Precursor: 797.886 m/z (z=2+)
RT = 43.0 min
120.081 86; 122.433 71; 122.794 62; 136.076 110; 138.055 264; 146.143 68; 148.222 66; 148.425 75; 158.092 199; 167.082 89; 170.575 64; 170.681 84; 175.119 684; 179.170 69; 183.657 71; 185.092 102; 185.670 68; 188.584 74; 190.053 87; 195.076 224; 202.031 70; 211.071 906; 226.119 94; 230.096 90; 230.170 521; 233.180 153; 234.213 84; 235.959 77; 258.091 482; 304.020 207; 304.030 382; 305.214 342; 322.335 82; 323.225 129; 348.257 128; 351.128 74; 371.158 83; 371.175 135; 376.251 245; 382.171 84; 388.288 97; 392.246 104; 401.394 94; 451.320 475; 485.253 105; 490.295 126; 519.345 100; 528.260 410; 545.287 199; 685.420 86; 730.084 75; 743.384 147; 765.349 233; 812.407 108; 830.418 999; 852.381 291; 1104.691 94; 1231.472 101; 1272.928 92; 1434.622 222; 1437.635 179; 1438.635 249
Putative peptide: [TMTpro]-ANC[Carbamidomethyl]DSPTPC[Carbamidomethyl]LR
Confidence: 99%
Modifications: a TMTpro tag on the N-terminus, carbamidomethylation on C3 and carbamidomethylation on C9; Formula: C58[13C]7H108N18[15N]2O22S2; Source protein: Complement C8 alpha chain (C8a, D3ZWD6); Location: 82-92; Organism: Rattus norvegicus; Stretches of unproven order: C3-D4, P6-T7, P8-L10
Fragment assignments:
y1+: 175.12
y4+: 545.29
y6+: 743.38
y7+: 830.42
b1+: 376.25
b2+: 490.30
b4+: 765.35
b5+: 852.38
y1-NH3+: 158.09
y4-NH3+: 528.26
y7-H2O+: 812.41
a1+: 348.26
int. PC[Carbamidomethyl]L: 371.18
intact tag: 305.21

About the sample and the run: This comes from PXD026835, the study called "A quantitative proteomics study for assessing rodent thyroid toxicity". This sample is of Rattus norvegicus origin. Sample conditions: strain: Wistar (RjHan:WI), male; material: liver; fraction: 2. The digest was prepared with trypsin. Tandem mass spectra were obtained on Q Exactive HF by means of HCD fragmentation.